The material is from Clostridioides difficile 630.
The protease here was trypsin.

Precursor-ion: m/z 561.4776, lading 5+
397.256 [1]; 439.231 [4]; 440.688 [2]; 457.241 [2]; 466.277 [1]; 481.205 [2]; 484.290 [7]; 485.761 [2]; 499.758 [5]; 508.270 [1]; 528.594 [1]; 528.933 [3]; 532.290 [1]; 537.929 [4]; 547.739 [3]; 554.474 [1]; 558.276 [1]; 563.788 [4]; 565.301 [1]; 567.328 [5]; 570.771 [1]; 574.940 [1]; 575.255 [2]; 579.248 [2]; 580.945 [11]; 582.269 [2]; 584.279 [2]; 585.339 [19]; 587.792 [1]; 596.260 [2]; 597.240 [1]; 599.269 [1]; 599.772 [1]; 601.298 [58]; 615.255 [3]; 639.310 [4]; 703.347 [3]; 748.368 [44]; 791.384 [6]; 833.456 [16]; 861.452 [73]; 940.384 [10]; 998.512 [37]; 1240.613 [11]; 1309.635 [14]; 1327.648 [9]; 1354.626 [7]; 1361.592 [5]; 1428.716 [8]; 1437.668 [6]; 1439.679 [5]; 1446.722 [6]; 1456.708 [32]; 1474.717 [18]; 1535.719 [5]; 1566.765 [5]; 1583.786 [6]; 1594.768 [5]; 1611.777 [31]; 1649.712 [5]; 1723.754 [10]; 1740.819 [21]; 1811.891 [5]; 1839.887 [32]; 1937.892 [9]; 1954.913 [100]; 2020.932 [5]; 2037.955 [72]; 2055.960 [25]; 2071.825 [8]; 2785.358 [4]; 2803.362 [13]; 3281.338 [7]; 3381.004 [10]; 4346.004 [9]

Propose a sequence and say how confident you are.
SIREDFLHQNSFHEVDTYTSLHK - 0.99

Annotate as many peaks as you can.
ion	m/z
y3	397.256
internal TSLH	439.231
y4-H2O	466.277
internal HEVD	481.205
y4	484.290
b8(2+)	499.758
b13(3+)	537.929
b9(2+)	563.788
y5-H2O	567.328
b14(3+)	580.945
y5	585.339
y10-H2O(2+)	587.792
b5	601.298
b6	748.368
a7	833.456
b7	861.452
b8	998.512
b10	1240.613
b11-H2O	1309.635
b11	1327.648
a12	1446.722
b12-H2O	1456.708
b12	1474.717
a13	1583.786
b13	1611.777
b14	1740.819
a15	1811.891
b15	1839.887
b16-NH3	1937.892
b16	1954.913
b17-H2O	2037.955
b17	2055.960
parent	2803.362

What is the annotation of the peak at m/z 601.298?
Identity of m/z 601.298: b5 - the first 5 residues (SIRED), charge 1+.

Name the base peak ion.
m/z 1954.913 is labelled b16, which refers to the first 16 residues (SIREDFLHQNSFHEVD), charge 1+.

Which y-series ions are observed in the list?
y3, y4 and y5.